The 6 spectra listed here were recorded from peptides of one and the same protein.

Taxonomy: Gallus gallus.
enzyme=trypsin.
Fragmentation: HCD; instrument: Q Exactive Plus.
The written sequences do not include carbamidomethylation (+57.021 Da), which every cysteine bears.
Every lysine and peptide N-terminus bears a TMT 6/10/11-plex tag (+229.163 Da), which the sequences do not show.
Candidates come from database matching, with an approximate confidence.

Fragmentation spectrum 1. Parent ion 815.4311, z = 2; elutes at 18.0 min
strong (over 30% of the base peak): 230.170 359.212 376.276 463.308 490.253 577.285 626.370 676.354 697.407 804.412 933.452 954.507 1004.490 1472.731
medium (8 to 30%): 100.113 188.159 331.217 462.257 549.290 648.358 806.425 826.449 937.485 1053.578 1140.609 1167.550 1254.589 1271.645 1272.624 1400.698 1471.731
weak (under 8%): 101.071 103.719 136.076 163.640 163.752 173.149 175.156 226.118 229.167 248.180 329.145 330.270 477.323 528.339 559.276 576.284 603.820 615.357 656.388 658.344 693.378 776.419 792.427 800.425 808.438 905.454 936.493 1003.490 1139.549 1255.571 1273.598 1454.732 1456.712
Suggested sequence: EMSVQEAYSK (almost certain)
Fragment matches:
101.071  imm(Q)
136.076  imm(Y)
230.170  cleaved tag
329.145  internal-QEA
331.217  a1
359.212  b1
376.276  y1
462.257  a2
463.308  y2
490.253  b2
549.290  a3
559.276  b3-H2O
577.285  b3
626.370  y3
648.358  a4
658.344  b4-H2O
676.354  b4
697.407  y4
776.419  a5
804.412  b5
806.425  p-H2O 2+
808.438  y5-H2O
826.449  y5
905.454  a6
933.452  b6
936.493  y6-H2O
937.485  y6-NH3
954.507  y6
1004.490  b7
1053.578  y7
1140.609  y8
1167.550  b8
1254.589  b9
1271.645  y9

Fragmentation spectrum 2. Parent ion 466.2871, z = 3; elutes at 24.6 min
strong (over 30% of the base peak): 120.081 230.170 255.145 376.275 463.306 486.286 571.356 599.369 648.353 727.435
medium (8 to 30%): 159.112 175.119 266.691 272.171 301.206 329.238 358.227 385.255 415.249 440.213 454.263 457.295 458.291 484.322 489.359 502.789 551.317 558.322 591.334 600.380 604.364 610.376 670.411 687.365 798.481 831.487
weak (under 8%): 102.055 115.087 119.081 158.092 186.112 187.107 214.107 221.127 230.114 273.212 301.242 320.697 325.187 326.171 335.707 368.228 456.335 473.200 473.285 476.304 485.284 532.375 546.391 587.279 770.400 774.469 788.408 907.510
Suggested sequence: GAGAIAGVSVLPR (almost certain)
Fragment matches:
158.092  y1-NH3
159.112  internal-VS-CO
175.119  y1
187.107  internal-VS
230.170  cleaved tag
255.145  y2-NH3
272.171  y2
358.227  b2
368.228  y3-NH3
385.255  y3
415.249  b3
458.291  a4
484.322  y4
486.286  b4
571.356  y5
599.369  b5
670.411  b6
727.435  b7
798.481  y8

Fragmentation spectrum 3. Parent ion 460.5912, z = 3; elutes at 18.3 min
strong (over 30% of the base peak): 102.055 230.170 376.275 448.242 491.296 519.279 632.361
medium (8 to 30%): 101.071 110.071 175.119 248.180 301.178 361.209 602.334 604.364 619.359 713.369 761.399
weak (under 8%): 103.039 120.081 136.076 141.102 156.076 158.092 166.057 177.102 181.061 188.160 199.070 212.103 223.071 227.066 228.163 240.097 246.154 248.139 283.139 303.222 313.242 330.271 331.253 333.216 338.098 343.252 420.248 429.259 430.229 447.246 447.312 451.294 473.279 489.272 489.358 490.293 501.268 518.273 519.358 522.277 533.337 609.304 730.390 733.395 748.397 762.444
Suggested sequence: MSALEQDK (almost certain)
Fragment matches:
101.071  imm(Q)
102.055  imm(E)
230.170  cleaved tag
246.154  y2 2+
301.178  y3-H2O 2+
333.216  a1
361.209  b1
376.275  y1
420.248  a2
430.229  b2-H2O
448.242  b2
491.296  y2
501.268  b3-H2O
519.279  b3
602.334  y3-NH3
604.364  a4
619.359  y3
632.361  b4
730.390  y4-H2O
748.397  y4
761.399  b5

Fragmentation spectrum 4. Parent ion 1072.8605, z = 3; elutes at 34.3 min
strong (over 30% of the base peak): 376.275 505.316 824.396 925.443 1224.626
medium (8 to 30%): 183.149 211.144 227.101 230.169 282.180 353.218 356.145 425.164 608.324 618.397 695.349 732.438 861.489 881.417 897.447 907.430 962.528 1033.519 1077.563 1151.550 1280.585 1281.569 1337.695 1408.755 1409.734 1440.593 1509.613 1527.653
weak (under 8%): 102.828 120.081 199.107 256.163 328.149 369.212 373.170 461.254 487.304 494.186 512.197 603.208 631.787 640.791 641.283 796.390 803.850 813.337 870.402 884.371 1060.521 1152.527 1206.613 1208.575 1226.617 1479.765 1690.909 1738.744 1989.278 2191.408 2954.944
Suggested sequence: SGSFSETPEECSPIAAIFDTENLEK (almost certain)
Fragment matches:
120.081  imm(F)
183.149  internal-PI-CO
199.107  internal-TP
211.144  internal-PI
227.101  internal-PE
230.169  cleaved tag
256.163  internal-IAA
282.180  internal-PIA
328.149  internal-ETP
353.218  internal-PIAA
356.145  internal-PEE
369.212  internal-SPIA
376.275  y1
461.254  b3
487.304  y2-H2O
505.316  y2
603.208  internal-PEECS
608.324  b4
618.397  y3
695.349  b5
732.438  y4
824.396  b6
861.489  y5
897.447  a7
907.430  b7-H2O
925.443  b7
962.528  y6
1033.519  y16 2+
1060.521  y7-NH3
1077.563  y7
1151.550  b9
1206.613  y8-H2O
1224.626  y8
1280.585  b10
1337.695  y9
1408.755  y10
1440.593  b11
1479.765  y11
1509.613  b12-H2O
1527.653  b12

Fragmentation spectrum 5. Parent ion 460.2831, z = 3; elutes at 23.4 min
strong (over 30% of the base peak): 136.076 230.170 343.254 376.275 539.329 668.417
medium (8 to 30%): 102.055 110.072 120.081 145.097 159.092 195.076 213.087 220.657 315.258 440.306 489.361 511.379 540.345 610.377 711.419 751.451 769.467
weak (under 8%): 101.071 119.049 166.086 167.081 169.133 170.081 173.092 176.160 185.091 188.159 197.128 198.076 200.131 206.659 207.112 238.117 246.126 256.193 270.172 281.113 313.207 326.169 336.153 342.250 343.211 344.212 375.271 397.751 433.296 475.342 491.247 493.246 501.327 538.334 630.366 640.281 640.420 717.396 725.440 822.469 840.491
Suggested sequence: LPVETAYK (almost certain)
Fragment matches:
102.055  imm(E)
136.076  imm(Y)
145.097  internal-TA-CO
169.133  internal-PV-CO
173.092  internal-TA
197.128  internal-PV
230.170  cleaved tag
270.172  y2 2+
315.258  a1
326.169  internal-PVE
336.153  internal-TAY
343.254  b1
376.275  y1
440.306  b2
511.379  a3
539.329  y2
610.377  y3
640.420  a4
668.417  b4
711.419  y4
751.451  b5-H2O
769.467  b5
840.491  b6

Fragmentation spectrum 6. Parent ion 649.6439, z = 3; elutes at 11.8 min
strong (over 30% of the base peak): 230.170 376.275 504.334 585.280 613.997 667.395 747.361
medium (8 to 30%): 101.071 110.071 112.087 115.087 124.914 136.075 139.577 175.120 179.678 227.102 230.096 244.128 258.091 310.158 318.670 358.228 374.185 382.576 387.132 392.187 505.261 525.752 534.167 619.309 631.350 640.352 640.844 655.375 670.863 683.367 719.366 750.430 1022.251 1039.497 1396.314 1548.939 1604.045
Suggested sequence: QM(ox)NQPCEM(ox)YQK (almost certain)
Fragment matches:
101.071  imm(Q)
136.075  imm(Y)
230.170  cleaved tag
358.228  b1
376.275  y1
387.132  internal-PCE
504.334  y2
505.261  b2
534.167  internal-PCEM(ox)
619.309  b3
667.395  y3
683.367  b4-CH4SO
719.366  a4
747.361  b4
750.430  y4-CH4SO

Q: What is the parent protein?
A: Desmoplakin (DSP, A0A8V0Y884).